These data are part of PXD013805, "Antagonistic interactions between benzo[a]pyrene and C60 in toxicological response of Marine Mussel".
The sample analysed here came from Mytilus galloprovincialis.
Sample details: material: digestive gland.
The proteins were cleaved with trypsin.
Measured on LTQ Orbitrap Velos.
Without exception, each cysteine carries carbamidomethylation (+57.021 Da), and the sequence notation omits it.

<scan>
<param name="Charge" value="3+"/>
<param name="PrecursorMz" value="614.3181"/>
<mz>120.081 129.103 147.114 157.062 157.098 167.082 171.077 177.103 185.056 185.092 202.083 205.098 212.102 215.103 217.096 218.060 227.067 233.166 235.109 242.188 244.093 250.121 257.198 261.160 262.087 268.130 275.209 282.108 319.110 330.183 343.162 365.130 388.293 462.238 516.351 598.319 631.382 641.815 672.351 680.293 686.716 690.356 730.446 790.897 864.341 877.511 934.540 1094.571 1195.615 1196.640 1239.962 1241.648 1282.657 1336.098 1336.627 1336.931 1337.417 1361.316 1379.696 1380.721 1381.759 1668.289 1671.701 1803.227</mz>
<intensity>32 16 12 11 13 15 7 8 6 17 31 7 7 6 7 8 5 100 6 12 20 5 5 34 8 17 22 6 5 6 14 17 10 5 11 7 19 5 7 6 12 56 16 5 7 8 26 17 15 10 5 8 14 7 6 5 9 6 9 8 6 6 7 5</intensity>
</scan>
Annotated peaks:
| m/z | ion |
|---|---|
| 147.114 | y1 +K |
| 275.209 | y2 +K |
| 388.293 | y3 +L |
| 516.351 | y4 +Q |
| 631.382 | y5 +D |
| 730.446 | y6 +V |
| 877.511 | y7 +F |
| 934.540 | y8 +G |
| 1094.571 | y9 +C |
| 1195.615 | y10 +T |
| 598.319 | y10(2+) |
| 1282.657 | y11 +S |
| 641.815 | y11(2+) |
| 1379.696 | y12 +P |
| 690.356 | y12(2+) |
| 790.897 | y14(2+) +SN |
| 261.160 | b2 +IF |
| 462.238 | b4 +SN |
| 129.103 | y1-18 |
| 257.198 | y2-18 |
| 330.183 | b3-18 |
| 233.166 | a2 |
| 157.098 | int PS-28 |
| 167.082 | int PS-18 |
| 177.103 | int GF-28 |
| 185.092 | int PS |
| 202.083 | int SN |
| 205.098 | int GF |
| 212.102 | int NP |
| 215.103 | int VD |
| 217.096 | int FS-18 |
| 218.060 | int CG |
| 235.109 | int FS |
| 242.188 | int LK |
| 244.093 | int DQ |
| 262.087 | int TC |
| 319.110 | int TCG |
| 343.162 | int VDQ |
| 365.130 | int CGF |
| 120.081 | immonium F |
Interpretation: IFSNPSTCGFVDQLKK
Confidence: 0.99
PTMs: only the fixed ones
Chemical formula: C82H129N21O25S
Theoretical neutral mass: 1839.9189 Da
Mass error: +7.4 ppm
Intensity explained: 79%
Order taken from the database: I1-F2, S3-N4